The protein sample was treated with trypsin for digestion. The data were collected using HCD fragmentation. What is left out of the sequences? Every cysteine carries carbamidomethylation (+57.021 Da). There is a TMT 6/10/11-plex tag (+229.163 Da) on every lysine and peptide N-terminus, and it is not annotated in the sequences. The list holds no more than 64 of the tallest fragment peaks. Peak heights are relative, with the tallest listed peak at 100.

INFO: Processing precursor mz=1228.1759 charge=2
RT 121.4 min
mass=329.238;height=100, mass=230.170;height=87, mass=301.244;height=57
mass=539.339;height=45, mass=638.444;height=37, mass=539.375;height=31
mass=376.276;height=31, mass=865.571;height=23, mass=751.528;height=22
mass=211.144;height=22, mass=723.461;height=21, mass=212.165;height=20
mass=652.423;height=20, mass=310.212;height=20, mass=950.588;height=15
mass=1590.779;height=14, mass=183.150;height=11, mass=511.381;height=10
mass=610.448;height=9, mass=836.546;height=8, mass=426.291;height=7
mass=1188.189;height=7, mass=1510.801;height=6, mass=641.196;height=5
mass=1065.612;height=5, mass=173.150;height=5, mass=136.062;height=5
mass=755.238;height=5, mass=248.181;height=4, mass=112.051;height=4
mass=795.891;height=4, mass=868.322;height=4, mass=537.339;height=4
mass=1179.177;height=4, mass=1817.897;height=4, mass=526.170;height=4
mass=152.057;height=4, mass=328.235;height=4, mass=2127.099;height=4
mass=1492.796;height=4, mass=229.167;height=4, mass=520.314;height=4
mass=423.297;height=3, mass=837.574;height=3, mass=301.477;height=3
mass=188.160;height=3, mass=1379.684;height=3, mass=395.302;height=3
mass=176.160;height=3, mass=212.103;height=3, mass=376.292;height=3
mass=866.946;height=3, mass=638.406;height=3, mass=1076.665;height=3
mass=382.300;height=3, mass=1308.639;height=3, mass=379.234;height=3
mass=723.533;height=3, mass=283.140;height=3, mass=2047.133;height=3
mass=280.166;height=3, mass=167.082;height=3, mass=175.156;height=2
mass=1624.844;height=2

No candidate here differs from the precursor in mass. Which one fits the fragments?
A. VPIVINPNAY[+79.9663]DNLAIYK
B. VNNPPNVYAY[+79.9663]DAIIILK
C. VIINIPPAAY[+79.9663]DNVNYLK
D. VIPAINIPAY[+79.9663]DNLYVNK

Answer: A (VPIVINPNAY[+79.9663]DNLAIYK). Totals of matched b and y ions: 20 for A, 3 for B, 4 for C and 5 for D.

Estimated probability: 0.99
Fragment annotation: internal-PI-CO (183.150), internal-PI (211.144), internal-NP (212.103), cleaved tag (230.170), internal-PNA (283.140), a1 (301.244), internal-PIV (310.212), b1 (329.238), y1 (376.276), internal-PIVI (423.297), b2 (426.291), a3 (511.381), internal-PNAY[+79.9663] (526.170), internal-PIVIN (537.339), y2 (539.339), b3 (539.375), a4 (610.448), b4 (638.444), internal-PNAY[+79.9663]D (641.196), y3 (652.423), y4 (723.461), a5 (723.533), b5 (751.528), internal-PNAY[+79.9663]DN (755.238), y11^2+ (795.891), y5 (836.546), a6 (837.574), b6 (865.571), y6 (950.588), y7 (1065.612), b8 (1076.665), p-H3PO4^2+ (1179.177), y8 (1308.639), y9 (1379.684), y11 (1590.779), y13 (1817.897), y16 (2127.099)